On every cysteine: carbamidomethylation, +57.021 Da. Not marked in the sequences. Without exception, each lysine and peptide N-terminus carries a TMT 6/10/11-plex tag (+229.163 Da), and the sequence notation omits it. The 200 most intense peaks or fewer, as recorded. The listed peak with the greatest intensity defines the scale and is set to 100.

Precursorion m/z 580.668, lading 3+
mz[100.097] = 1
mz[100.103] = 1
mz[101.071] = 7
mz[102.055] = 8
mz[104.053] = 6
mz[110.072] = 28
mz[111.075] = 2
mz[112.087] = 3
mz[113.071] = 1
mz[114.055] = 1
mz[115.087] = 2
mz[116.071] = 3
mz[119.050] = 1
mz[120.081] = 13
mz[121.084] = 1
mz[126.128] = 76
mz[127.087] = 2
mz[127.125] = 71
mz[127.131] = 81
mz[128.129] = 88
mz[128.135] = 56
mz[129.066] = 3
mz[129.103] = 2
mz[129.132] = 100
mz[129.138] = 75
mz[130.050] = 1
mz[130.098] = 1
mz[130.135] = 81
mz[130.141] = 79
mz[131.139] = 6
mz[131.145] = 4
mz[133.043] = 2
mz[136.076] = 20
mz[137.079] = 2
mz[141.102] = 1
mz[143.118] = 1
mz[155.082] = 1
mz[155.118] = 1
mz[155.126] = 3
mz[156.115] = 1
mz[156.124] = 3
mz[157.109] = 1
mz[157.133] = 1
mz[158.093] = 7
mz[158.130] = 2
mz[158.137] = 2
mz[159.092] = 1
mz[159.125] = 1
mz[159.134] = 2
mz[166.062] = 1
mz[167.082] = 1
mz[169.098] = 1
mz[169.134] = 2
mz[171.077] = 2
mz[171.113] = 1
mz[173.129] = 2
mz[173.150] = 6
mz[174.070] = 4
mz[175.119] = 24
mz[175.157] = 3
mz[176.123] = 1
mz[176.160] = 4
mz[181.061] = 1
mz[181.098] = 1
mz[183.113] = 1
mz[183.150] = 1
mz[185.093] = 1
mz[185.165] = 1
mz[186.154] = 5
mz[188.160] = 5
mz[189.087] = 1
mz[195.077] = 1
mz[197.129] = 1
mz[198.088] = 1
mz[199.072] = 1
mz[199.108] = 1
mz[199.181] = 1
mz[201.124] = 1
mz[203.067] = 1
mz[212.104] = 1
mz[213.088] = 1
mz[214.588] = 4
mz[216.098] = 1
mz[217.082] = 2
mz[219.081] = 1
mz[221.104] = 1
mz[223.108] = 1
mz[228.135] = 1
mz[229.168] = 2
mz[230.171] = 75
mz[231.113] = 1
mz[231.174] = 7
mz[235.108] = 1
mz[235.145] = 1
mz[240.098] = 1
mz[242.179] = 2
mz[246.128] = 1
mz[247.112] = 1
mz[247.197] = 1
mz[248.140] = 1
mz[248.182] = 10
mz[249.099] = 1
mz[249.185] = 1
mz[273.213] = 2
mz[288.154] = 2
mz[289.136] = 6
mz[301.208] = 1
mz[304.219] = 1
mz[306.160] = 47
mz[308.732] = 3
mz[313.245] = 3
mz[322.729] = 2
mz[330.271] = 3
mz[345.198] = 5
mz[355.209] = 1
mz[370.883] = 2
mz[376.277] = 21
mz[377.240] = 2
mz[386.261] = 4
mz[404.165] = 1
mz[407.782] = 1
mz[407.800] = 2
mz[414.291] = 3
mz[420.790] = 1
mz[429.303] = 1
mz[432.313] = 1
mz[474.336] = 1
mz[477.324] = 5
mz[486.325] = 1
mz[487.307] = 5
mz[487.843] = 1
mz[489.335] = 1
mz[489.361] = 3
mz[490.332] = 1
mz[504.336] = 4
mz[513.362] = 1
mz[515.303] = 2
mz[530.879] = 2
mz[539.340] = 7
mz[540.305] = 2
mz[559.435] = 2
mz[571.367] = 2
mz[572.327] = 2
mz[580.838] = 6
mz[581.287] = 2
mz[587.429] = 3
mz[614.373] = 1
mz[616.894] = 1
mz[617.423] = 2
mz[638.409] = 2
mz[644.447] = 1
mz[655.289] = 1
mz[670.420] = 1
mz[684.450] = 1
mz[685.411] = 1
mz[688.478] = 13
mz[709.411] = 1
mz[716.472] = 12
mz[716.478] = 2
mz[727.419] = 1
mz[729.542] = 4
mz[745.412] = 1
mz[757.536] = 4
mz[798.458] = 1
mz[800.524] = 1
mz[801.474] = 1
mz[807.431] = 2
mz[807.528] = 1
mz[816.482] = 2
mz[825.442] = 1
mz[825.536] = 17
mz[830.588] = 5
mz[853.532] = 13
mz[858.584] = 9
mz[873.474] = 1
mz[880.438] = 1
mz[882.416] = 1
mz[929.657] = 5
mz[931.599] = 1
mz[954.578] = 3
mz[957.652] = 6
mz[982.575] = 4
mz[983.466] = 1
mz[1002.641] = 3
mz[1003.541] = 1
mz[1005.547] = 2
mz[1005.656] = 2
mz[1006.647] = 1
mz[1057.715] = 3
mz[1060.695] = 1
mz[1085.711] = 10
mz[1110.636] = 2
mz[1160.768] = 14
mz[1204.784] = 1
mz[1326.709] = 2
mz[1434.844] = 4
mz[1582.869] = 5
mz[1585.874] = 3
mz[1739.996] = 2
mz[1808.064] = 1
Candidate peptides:
1. GKITVQFSDMR, probability 98%
Chemical formula: C71[13C]8H132N18[15N]2O21S; Monoisotopic mass: 1738.9806 Da; Backbone bonds with an ion: 8 of 10; Order taken from the database: G1-K2, S8-D9
What each peak is: 129.13 [reporter ion], 128.13 [reporter ion], 127.13 [reporter ion], 130.14 [reporter ion], 130.14 [reporter ion], 126.13 [reporter ion], 230.17 [intact tag], 129.14 [reporter ion], 127.13 [reporter ion], 128.14 [reporter ion], 306.16 [y2], 175.12 [y1], 120.08 [immonium F], 1085.71 [b6], 858.58 [b4], 158.09 [y1-NH3], 231.17 [intact tag isotope], 101.07 [immonium Q], 289.14 [y2-NH3], 957.65 [b5], 104.05 [immonium M], 131.14 [reporter ion], 830.59 [a4], 929.66 [a5], 729.54 [a3], 1434.84 [b9], 757.54 [b3], 131.15 [reporter ion], 1057.72 [a6], 112.09 [immonium R-NH3], 1740.00 [prec], 322.73 [b2^2+], 616.89 [b7^2+], 983.47 [y8], 709.41 [b9-NH3^2+], 655.29 [y5], 644.45 [b2], 157.11 [y1-H2O], 404.17 [y3-NH3], 420.79 [b4-H2O^2+], 121.08 [immonium F isotope], 176.12 [y1 isotope], 882.42 [y7]

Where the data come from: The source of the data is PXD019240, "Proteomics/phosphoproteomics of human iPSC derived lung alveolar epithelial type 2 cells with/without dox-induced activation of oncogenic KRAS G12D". The sample comes from Homo sapiens. Sample details: strain: iPSC line with NKX2-1 GFP and SFTPC tdTomato reporters; material: iPSC-derived alveolar epithelial type 2 cells; genotype: doxycycline-inducible KRAS G12D in AAVS1; extract: whole proteome; tmt mix: doxycycline vs vehicle. Proteins were proteolysed with trypsin. Instrument of acquisition: Q Exactive HF-X. Where isotope peaks gave a fragment's charge, it was converted to its singly charged m/z.